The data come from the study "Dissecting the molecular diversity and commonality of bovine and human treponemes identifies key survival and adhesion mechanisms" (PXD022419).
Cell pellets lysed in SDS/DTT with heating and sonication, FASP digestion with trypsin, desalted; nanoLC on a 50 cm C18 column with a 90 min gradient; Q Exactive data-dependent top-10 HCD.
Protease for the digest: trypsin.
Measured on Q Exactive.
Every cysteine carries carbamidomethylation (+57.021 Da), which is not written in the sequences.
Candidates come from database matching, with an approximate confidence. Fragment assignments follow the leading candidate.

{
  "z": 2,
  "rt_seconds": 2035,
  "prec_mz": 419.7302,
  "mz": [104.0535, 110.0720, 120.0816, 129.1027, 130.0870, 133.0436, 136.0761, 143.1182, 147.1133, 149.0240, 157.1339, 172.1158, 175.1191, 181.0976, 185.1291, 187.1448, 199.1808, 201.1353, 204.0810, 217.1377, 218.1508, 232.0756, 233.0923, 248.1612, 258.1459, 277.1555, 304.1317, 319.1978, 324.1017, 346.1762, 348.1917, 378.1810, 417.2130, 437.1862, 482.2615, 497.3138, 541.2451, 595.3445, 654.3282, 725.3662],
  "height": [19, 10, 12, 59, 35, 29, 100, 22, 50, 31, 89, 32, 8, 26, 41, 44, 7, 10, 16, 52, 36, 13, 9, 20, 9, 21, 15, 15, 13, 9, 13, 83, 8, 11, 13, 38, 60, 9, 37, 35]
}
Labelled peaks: 147.1133 (y1); 218.1508 (y2); 378.1810 (y3); 541.2451 (y4); 654.3282 (y5); 725.3662 (y6); 185.1291 (b2); 129.1027 (y1-H2O); 130.0870 (y1-NH3); 157.1339 (a2); 204.0810 (int CA-CO); 232.0756 (int CA); 277.1555 (int LY); 324.1017 (int YC); 348.1917 (int ALY); 437.1862 (int LYC); 133.0436 (imm(C(cam))); 136.0761 (imm(Y))
Hits: {"LALYCAK": 0.99}
Mods: only the fixed ones
Formula: C38H63N9O10S
Share of listed intensity explained: 64%
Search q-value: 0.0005
Residues the ladder does not order: none